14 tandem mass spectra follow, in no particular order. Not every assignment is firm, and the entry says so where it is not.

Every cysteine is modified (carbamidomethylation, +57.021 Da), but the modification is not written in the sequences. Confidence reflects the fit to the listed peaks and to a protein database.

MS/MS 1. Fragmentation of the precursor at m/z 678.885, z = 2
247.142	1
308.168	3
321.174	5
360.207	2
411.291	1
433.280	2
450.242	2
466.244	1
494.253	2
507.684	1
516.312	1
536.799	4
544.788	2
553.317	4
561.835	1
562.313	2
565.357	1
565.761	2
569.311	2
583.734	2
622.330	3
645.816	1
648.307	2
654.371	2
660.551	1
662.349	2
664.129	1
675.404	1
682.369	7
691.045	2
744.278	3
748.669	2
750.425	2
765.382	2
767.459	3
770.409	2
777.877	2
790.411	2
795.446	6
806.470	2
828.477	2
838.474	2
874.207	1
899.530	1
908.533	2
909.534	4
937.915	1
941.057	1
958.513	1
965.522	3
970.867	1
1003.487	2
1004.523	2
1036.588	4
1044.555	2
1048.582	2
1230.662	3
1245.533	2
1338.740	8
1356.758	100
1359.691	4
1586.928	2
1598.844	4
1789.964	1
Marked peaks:
| m/z | ion |
|---|---|
| 321.17 | y3 |
| 562.31 | y5 |
| 675.40 | y6 |
| 553.32 | b4 |
| 682.37 | b5 |
| 795.45 | b6 |
| 908.53 | b7 |
| 1036.59 | b8 |
| 654.37 | a5 |
| 1356.76 | precursor |
Proposed peptides:
#1 RIPWELLQSSK, probable, 90%
Calculated mass: 1355.7561 Da
Bond coverage: 5 of 10
Observed mass: 1355.755 Da

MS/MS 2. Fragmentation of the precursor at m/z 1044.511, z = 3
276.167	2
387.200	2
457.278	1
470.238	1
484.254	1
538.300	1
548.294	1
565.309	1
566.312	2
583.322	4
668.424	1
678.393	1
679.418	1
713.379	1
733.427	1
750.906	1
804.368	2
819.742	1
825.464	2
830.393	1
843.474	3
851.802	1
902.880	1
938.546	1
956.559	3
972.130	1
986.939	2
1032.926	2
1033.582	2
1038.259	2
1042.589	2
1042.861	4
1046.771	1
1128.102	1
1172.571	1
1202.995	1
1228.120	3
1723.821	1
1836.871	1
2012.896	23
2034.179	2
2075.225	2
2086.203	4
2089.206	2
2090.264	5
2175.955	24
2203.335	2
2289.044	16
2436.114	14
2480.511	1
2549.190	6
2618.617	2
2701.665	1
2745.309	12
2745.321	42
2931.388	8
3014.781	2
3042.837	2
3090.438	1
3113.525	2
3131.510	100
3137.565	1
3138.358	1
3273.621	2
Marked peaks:
| m/z | ion |
|---|---|
| 276.17 | y2 |
| 804.37 | y6 |
| 2012.90 | y17 |
| 2175.96 | y18 |
| 2289.04 | y19 |
| 2436.11 | y20 |
| 2549.19 | y21 |
| 2745.32 | y23 |
| 2931.39 | y24 |
| 387.20 | b3 |
| 484.25 | b4 |
| 583.32 | b5 |
| 843.47 | b7 |
| 956.56 | b8 |
| 565.31 | b5-H2O |
| 678.39 | b6-H2O |
| 825.46 | b7-H2O |
| 938.55 | b8-H2O |
| 3131.51 | precursor |
| 457.28 | internal PVLF |
| 470.24 | internal SWPV |
| 733.43 | internal PVLFLY |
Proposed peptides:
#1 LSWPVLFLYPEYAQSDFISAFHEDTR, probable, 90%
Calculated mass: 3130.5076 Da
Bond coverage: 10 of 25
Observed mass: 3130.511 Da

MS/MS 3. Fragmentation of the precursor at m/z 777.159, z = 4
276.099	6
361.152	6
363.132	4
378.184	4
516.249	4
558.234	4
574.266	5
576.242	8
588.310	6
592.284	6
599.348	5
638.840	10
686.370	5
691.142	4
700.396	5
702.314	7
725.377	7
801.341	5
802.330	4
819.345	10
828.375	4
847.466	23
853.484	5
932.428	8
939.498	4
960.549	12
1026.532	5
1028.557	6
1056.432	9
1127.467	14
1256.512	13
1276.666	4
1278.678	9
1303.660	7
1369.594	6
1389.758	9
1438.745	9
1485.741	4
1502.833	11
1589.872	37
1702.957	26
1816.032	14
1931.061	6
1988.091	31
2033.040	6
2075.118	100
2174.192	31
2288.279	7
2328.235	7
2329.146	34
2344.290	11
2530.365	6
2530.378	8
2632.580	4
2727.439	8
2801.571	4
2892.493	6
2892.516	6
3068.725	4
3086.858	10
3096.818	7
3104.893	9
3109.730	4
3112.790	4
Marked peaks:
| m/z | ion |
|---|---|
| 588.31 | y5 |
| 939.50 | y8 |
| 1026.53 | y9 |
| 1276.67 | y11 |
| 638.84 | y11²⁺ |
| 1389.76 | y12 |
| 1502.83 | y13 |
| 1589.87 | y14 |
| 1702.96 | y15 |
| 1816.03 | y16 |
| 1931.06 | y17 |
| 1988.09 | y18 |
| 2075.12 | y19 |
| 2174.19 | y20 |
| 2344.29 | y22 |
| 2530.38 | y23 |
| 2892.49 | y26 |
| 361.15 | b3 |
| 576.24 | b5 |
| 819.35 | b7 |
| 932.43 | b8 |
| 686.37 | y12-H2O²⁺ |
| 558.23 | b5-H2O |
| 801.34 | b7-H2O |
| 2727.44 | b25-H2O |
| 276.10 | internal M[Oxidation]Q |
| 363.13 | internal M[Oxidation]QS |
Proposed peptides:
#1 NVM[Oxidation]QSWGLVSGDLLSLLHLSLTHVQEGR, secure, 99%
Calculated mass: 3104.6077 Da
Bond coverage: 18 of 27
Observed mass: 3104.607 Da

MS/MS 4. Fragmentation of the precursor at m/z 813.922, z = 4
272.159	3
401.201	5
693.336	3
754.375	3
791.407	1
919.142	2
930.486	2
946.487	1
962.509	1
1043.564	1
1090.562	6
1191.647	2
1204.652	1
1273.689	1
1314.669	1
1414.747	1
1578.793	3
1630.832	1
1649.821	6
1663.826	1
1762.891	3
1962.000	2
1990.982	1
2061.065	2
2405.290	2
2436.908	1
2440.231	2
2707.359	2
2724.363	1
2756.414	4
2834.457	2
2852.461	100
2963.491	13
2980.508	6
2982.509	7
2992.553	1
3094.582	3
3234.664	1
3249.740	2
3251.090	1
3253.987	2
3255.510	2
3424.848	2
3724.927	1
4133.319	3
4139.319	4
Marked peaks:
| m/z | ion |
|---|---|
| 930.49 | y8 |
| 1043.56 | y9 |
| 754.38 | y13²⁺ |
| 1578.79 | y14 |
| 1649.82 | y15 |
| 1762.89 | y16 |
| 1962.00 | y18 |
| 2061.07 | y19 |
| 919.14 | y25³⁺ |
| 2852.46 | y26 |
| 3094.58 | y28 |
| 272.16 | b3 |
| 401.20 | b4 |
| 2834.46 | y26-H2O |
| 2963.49 | y27-H2O |
| 693.34 | internal PPDFVH |
Proposed peptides:
#1 SALEPPDFVHVVAQIAAGMEFLSSHHVVHK, probable, 90%
Calculated mass: 3251.6550 Da
Bond coverage: 12 of 29
Observed mass: 3251.659 Da

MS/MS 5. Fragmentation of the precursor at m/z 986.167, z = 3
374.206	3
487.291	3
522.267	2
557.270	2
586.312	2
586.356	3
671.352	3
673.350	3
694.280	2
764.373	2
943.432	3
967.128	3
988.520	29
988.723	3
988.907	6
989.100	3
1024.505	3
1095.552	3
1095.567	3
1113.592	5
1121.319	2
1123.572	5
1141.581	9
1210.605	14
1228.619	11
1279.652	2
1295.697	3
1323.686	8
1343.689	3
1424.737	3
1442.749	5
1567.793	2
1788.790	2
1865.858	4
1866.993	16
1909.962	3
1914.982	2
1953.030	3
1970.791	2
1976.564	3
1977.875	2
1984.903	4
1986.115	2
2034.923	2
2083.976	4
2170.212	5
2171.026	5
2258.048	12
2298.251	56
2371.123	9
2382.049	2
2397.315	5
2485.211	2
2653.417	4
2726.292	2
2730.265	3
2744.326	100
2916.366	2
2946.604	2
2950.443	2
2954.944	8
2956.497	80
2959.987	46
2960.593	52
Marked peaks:
| m/z | ion |
|---|---|
| 943.43 | y17²⁺ |
| 1984.90 | y18 |
| 2083.98 | y19 |
| 2171.03 | y20 |
| 2258.05 | y21 |
| 2371.12 | y22 |
| 2744.33 | y25 |
| 586.36 | b5 |
| 2726.29 | y25-H2O |
| 374.21 | internal PYL |
| 487.29 | internal PYLL |
Proposed peptides:
#1 LVPYLLSSVVVHSGVSSESGHYYSYAR, probable, 90%
Calculated mass: 2955.4767 Da
Bond coverage: 7 of 26
Observed mass: 2955.479 Da

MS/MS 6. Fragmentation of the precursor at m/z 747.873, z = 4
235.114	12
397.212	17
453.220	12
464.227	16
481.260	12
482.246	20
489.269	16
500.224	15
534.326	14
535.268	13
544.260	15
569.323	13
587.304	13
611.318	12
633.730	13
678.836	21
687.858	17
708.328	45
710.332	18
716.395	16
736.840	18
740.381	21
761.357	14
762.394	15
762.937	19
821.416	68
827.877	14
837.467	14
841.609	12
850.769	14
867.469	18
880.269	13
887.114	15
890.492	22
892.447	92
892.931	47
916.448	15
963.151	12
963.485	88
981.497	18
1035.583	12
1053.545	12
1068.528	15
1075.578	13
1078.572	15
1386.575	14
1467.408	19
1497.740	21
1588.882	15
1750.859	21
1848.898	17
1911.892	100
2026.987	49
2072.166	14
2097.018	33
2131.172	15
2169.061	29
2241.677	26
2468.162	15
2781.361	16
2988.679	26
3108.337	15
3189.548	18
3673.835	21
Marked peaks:
| m/z | ion |
|---|---|
| 2097.02 | y18 |
| 708.33 | b7 |
| 821.42 | b8 |
| 892.45 | b9 |
| 963.49 | b10 |
| 482.25 | b10²⁺ |
| 678.84 | y12-H2O²⁺ |
| 1848.90 | y16-CH4SO |
Proposed peptides:
#1 AADHLEALAAIEDFFLEHETLVTSM[Oxidation]AK, uncertain, 60%
Observed mass: 2987.463 Da

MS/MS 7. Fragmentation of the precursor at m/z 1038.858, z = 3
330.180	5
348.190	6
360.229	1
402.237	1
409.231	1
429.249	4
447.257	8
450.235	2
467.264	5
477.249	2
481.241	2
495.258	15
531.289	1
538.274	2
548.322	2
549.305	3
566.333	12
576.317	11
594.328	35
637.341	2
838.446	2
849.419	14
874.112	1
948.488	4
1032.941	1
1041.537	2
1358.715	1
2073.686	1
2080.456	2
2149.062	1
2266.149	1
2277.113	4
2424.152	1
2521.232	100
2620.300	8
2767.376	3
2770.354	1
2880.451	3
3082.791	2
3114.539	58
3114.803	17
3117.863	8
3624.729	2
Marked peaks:
| m/z | ion |
|---|---|
| 409.23 | y3 |
| 538.27 | y4 |
| 637.34 | y5 |
| 849.42 | y7 |
| 948.49 | y8 |
| 531.29 | y9²⁺ |
| 2277.11 | y21 |
| 2521.23 | y23 |
| 2620.30 | y24 |
| 2767.38 | y25 |
| 2880.45 | y26 |
| 348.19 | b3 |
| 495.26 | b4 |
| 594.33 | b5 |
| 838.45 | b7 |
| 2266.15 | b21 |
| 330.18 | b3-H2O |
| 477.25 | b4-H2O |
| 576.32 | b5-H2O |
| 2149.06 | b20-H2O |
| 467.26 | a4 |
| 566.33 | a5 |
| 3114.54 | precursor |
| 360.23 | internal LFV |
| 447.26 | internal SLFV |
Proposed peptides:
#1 FSLFVPFPTSLEAEIACGSLVPDVEPHR, probable, 90%
Calculated mass: 3113.5532 Da
Bond coverage: 11 of 27
Observed mass: 3113.552 Da

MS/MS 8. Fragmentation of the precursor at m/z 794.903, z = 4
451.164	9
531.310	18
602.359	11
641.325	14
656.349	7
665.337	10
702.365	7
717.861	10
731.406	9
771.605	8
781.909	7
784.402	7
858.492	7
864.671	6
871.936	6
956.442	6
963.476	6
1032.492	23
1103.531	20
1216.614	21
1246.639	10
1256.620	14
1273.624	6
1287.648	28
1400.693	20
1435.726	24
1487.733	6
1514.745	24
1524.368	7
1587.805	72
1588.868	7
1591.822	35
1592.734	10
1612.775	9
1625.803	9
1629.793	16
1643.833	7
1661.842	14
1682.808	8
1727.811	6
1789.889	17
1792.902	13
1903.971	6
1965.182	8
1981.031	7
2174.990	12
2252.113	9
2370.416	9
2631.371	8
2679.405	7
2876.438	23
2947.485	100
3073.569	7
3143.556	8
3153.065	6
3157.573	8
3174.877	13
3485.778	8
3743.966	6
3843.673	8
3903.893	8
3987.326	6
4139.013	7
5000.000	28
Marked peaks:
| m/z | ion |
|---|---|
| 602.36 | y5 |
| 731.41 | y6 |
| 1032.49 | y9 |
| 1103.53 | y10 |
| 1216.61 | y11 |
| 1287.65 | y12 |
| 717.86 | y13²⁺ |
| 1661.84 | y15 |
| 1903.97 | y17 |
| 2876.44 | y25 |
| 2947.49 | y26 |
| 1273.62 | b11 |
| 1629.79 | b14 |
| 871.94 | b15²⁺ |
| 1643.83 | y15-H2O |
| 656.35 | b6-H2O |
| 1612.78 | b14-NH3 |
Proposed peptides:
#1 TQALM[Oxidation]LHIDSFIENLFALAGDEEAEVRK, probable, 90%
Calculated mass: 3175.5860 Da
Bond coverage: 12 of 27
Observed mass: 3175.583 Da

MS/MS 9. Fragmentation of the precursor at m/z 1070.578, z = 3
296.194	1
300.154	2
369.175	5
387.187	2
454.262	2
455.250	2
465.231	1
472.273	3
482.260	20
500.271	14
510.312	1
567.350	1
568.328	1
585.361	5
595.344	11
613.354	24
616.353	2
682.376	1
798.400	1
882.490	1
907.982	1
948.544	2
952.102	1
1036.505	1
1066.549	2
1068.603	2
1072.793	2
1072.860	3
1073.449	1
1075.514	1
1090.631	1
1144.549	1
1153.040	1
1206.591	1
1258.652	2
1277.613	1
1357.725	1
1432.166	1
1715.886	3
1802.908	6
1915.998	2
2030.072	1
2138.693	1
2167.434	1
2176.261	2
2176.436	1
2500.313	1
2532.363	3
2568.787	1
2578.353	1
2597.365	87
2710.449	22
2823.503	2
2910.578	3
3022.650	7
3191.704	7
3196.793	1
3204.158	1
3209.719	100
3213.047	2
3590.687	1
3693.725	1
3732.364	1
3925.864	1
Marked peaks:
| m/z | ion |
|---|---|
| 948.54 | y8 |
| 1715.89 | y14 |
| 1802.91 | y15 |
| 1916.00 | y16 |
| 2500.31 | y21 |
| 2597.37 | y22 |
| 2710.45 | y23 |
| 2823.50 | y24 |
| 2910.58 | y25 |
| 300.15 | b3 |
| 387.19 | b4 |
| 500.27 | b5 |
| 613.35 | b6 |
| 369.18 | b4-H2O |
| 482.26 | b5-H2O |
| 595.34 | b6-H2O |
| 1066.55 | b19-NH3²⁺ |
| 472.27 | a5 |
| 585.36 | a6 |
| 3209.72 | precursor |
| 682.38 | internal PQEITL |
Proposed peptides:
#1 GELSIIPQEITLLSPCLHM[Oxidation]LPHLHFGLK, probable, 90%
Calculated mass: 3208.7141 Da
Bond coverage: 9 of 27
Observed mass: 3208.712 Da

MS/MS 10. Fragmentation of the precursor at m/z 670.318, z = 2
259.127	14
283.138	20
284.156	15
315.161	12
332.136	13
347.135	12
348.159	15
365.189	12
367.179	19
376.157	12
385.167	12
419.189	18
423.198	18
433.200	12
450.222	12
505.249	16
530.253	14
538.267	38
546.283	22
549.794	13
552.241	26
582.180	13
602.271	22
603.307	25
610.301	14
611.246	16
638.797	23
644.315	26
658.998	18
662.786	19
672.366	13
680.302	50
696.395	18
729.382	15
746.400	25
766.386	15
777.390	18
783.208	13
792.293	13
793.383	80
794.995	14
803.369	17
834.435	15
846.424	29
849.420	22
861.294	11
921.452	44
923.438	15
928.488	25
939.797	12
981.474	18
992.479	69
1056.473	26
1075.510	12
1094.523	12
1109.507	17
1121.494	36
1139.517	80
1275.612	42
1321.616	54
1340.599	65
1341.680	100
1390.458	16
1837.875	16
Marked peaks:
| m/z | ion |
|---|---|
| 423.20 | y3 |
| 552.24 | y4 |
| 680.30 | y5 |
| 793.38 | y6 |
| 921.45 | y7 |
| 992.48 | y8 |
| 1139.52 | y9 |
| 348.16 | b3 |
| 419.19 | b4 |
| 332.14 | y5-NH3²⁺ |
| 729.38 | y6-CH4SO |
| 1075.51 | y9-CH4SO |
| 1121.49 | y9-H2O |
| 347.14 | internal M[Oxidation]AQ |
Proposed peptides:
#1 SLM[Oxidation]AQLQETM[Oxidation]R, secure, 99%
Calculated mass: 1338.6272 Da
Bond coverage: 7 of 10
Observed mass: 1338.621 Da

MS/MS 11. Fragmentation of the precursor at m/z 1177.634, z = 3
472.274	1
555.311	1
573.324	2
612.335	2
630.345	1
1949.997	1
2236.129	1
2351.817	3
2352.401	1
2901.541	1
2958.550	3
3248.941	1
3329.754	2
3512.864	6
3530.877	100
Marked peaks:
| m/z | ion |
|---|---|
| 1950.00 | y19 |
| 2236.13 | y22 |
| 2901.54 | y28 |
| 2958.55 | y29 |
| 472.27 | b5 |
| 573.32 | b6 |
| 630.35 | b7 |
| 555.31 | b6-H2O |
| 612.34 | b7-H2O |
| 3530.88 | precursor |
Proposed peptides:
#1 SLSALTGPQLLTLAQSPAGSHVFDAILSSPSVTHK, uncertain, 60%
Observed mass: 3529.880 Da

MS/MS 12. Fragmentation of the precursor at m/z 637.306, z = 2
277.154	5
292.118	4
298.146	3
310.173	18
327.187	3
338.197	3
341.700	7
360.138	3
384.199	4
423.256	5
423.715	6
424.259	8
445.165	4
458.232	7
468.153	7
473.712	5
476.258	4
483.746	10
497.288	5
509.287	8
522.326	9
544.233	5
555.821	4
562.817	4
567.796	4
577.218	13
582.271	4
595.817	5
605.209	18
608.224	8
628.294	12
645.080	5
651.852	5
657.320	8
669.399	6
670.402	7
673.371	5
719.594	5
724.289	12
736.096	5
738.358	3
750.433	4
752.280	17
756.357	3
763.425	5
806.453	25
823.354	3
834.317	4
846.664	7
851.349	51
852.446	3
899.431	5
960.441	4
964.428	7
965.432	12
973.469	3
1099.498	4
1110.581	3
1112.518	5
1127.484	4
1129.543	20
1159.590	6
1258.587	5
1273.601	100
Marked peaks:
| m/z | ion |
|---|---|
| 310.17 | y2 |
| 423.26 | y3 |
| 522.33 | y4 |
| 669.40 | y5 |
| 806.45 | y6 |
| 483.75 | y7²⁺ |
| 1129.54 | y8 |
| 468.15 | b4 |
| 605.21 | b5 |
| 752.28 | b6 |
| 851.35 | b7 |
| 964.43 | b8 |
| 1127.48 | b9 |
| 1112.52 | y8-NH3 |
| 473.71 | b8-H2O²⁺ |
| 577.22 | a5 |
| 724.29 | a6 |
| 823.35 | a7 |
| 1099.50 | a9 |
| 628.29 | precursor-H2O²⁺ |
| 1273.60 | precursor |
| 384.20 | internal HFV |
| 445.17 | internal CHF |
| 497.29 | internal HFVL |
| 544.23 | internal CHFV |
| 608.22 | internal YCHF |
Proposed peptides:
#1 GSYCHFVLYK, secure, 99%
Calculated mass: 1272.5961 Da
Bond coverage: 8 of 9
Observed mass: 1272.597 Da

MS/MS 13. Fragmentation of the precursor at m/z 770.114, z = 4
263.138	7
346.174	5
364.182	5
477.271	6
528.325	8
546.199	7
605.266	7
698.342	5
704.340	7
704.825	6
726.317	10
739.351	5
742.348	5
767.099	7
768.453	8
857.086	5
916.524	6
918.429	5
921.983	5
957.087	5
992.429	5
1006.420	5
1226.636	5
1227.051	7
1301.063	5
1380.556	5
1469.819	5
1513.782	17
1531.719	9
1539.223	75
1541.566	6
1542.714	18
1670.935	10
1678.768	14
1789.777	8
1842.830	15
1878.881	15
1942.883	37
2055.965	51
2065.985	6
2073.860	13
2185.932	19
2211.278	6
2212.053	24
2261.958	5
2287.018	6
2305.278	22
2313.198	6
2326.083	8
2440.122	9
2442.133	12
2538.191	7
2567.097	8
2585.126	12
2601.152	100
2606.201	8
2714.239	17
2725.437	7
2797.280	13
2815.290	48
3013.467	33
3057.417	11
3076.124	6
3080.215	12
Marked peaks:
| m/z | ion |
|---|---|
| 1678.77 | y14 |
| 1942.88 | y16 |
| 2055.97 | y17 |
| 2212.05 | y19 |
| 2326.08 | y20 |
| 2601.15 | y22 |
| 2714.24 | y23 |
| 2815.29 | y24 |
| 263.14 | b2 |
| 364.18 | b3 |
| 477.27 | b4 |
| 1878.88 | y16-CH4SO |
| 2797.28 | y24-H2O |
| 346.17 | b3-H2O |
Proposed peptides:
#1 YVTLCDNGVLTYHPSLHDYM[Oxidation]QNVHGK, probable, 90%
Calculated mass: 3076.4171 Da
Bond coverage: 8 of 25
Observed mass: 3076.427 Da

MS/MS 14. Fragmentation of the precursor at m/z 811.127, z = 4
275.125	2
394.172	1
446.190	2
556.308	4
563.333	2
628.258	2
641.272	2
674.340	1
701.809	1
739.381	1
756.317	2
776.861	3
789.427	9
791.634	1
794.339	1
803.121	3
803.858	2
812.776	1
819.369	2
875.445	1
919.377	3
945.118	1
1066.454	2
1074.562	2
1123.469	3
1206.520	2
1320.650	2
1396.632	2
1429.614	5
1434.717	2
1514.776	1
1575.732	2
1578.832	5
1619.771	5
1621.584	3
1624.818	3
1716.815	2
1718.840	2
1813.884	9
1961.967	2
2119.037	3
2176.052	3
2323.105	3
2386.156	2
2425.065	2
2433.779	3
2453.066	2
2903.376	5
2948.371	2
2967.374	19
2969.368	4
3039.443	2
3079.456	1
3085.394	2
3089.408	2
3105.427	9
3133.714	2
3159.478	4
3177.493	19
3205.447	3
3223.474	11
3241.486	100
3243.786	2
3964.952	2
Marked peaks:
| m/z | ion |
|---|---|
| 563.33 | y4 |
| 789.43 | y6 |
| 1716.82 | y13 |
| 1813.88 | y14 |
| 2119.04 | y17 |
| 2176.05 | y18 |
| 2323.11 | y19 |
| 2967.37 | y25 |
| 776.86 | y26⁴⁺ |
| 275.13 | b2 |
| 628.26 | b5 |
| 756.32 | b7 |
| 919.38 | b8 |
| 1066.45 | b9 |
| 1123.47 | b10 |
| 641.27 | b12²⁺ |
| 2453.07 | b21 |
| 2903.38 | y25-CH4SO |
| 394.17 | b3-H2O |
| 1206.52 | b11-H2O |
| 2425.07 | a21 |
| 3241.49 | precursor |
Proposed peptides:
#1 HHHTDGAYFGTGFPHM[Oxidation]LFM[Oxidation]VHPEYRPK, probable, 90%
Calculated mass: 3240.4811 Da
Bond coverage: 12 of 26
Observed mass: 3240.479 Da

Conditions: The sample under study is from Mus musculus. The study examines the role of Lima1 in mouse embryos and pluripotent stem cells, including its control by the naive pluripotency circuit and its function in membrane blebbing and mitochondrial energetics. This proteomics dataset identifies potential Lima1 interactors by proximity-dependent biotinylation followed by enrichment of biotinylated peptides. The digesting enzyme was trypsin. Analysis was carried out on timsTOF Pro. The software merged each recognised isotope cluster into one peak at charge 1.